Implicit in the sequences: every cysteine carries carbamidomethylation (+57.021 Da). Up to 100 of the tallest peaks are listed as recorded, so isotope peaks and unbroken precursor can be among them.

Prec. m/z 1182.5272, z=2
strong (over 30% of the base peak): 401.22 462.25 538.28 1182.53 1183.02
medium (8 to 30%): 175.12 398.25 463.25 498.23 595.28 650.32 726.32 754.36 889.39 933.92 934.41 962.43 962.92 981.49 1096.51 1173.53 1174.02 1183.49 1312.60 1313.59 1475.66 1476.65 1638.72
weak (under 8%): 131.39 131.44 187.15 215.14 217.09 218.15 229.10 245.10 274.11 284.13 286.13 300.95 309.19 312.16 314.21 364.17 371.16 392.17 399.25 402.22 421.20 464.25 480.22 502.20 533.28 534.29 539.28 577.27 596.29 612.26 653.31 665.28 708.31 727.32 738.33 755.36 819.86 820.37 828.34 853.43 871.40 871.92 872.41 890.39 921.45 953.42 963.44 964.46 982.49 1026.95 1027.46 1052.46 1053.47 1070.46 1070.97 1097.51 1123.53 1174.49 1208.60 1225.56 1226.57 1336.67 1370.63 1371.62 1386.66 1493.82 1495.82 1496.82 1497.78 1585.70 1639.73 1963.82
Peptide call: (-17.03)-QLSEGPMYYSEDQVTDHPER - 0.99
Theoretical neutral mass: 2363.0012 Da; Intensity explained: 68%; Bonds covered: 17 of 19; Order taken from the database: Q1-L2, P18-E19
Annotated peaks: y1 at 175.12; internal-SE at 217.09; internal-PM at 229.10; internal-SEG at 274.11; internal-EGP at 284.13; internal-GPM at 286.13; b3 at 312.16; internal-SEGP at 371.16; internal-PMY at 392.17; y3 at 401.22; y3 iso1 at 402.22; b5-H2O at 480.22; b5 at 498.23; y4 at 538.28; y4 iso1 at 539.28; b6-H2O at 577.27; b6 at 595.28; b6 iso1 at 596.29; y5 at 653.31; b7-H2O at 708.31; b7 at 726.32; b7 iso1 at 727.32; y12²⁺ at 738.33; y6 at 754.36; y6 iso1 at 755.36; y13²⁺ at 819.86; y13²⁺ iso1 at 820.37; y7 at 853.43; b8 at 889.39; b8 iso1 at 890.39; y15²⁺ at 933.92; y15²⁺ iso1 at 934.41; y16-H2O²⁺ at 953.42; y16²⁺ at 962.43; y16²⁺ iso1 at 962.92; y8-NH3 at 964.46; y8 at 981.49; y8 iso1 at 982.49; y17²⁺ at 1026.95; y17²⁺ iso1 at 1027.46; b9 at 1052.46; y18²⁺ at 1070.46; y18²⁺ iso1 at 1070.97; y9 at 1096.51; y9 iso1 at 1097.51; parent-NH3²⁺ at 1174.02; parent²⁺ at 1182.53; y10 at 1225.56; y10 iso1 at 1226.57; y11 at 1312.60; y11 iso1 at 1313.59; y12 at 1475.66; y12 iso1 at 1476.65; y13 at 1638.72; y13 iso1 at 1639.73; b17 at 1963.82

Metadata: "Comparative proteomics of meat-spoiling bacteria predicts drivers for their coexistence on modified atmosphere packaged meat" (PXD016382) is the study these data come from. Recorded for this sample: material: bacterial cells; medium: meat simulation medium; time: exponential growth phase. Proteins were digested with trypsin. Note that the data were acquired on Q Exactive HF-X with HCD fragmentation.